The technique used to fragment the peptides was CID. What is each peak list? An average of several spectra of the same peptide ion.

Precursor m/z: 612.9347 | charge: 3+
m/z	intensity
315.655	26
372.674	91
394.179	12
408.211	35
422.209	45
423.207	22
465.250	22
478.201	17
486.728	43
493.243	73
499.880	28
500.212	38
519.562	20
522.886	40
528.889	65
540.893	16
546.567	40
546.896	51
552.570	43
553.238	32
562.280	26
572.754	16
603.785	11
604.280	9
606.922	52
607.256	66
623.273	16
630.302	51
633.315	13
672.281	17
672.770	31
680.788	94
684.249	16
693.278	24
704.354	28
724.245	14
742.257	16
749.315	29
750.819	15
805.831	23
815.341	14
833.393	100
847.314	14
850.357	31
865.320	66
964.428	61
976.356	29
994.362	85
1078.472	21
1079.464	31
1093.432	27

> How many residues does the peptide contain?
A total of 17 residues.

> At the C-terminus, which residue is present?
Y, tyrosine.

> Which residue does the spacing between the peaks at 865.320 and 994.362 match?
Observed 129.042, residue mass 129.043, matched to glutamate (E).

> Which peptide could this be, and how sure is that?
- HAQGVHNVEGDTDHSAY - 99%

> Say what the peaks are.
b(13)++	680.788
b(7)++	372.674
y(9)	994.362
b(5)	493.243
precursor-NH3+++	607.256
y(8)	865.320
precursor-H2O+++	606.922
b(6)	630.302
b(8)++	422.209
b(9)++	486.728
y(12)++	672.770
y(16)++	850.357
y(9)-H2O	976.356
b(14)++	749.315
y(10)	1093.432
b(6)++	315.655
y(6)	693.278
y(15)-H2O++	805.831
a(5)	465.250
b(13)-NH3++	672.281
b(12)++	623.273
b(11)++	572.754
y(14)++	750.819
y(8)-H2O	847.314
b(4)	394.179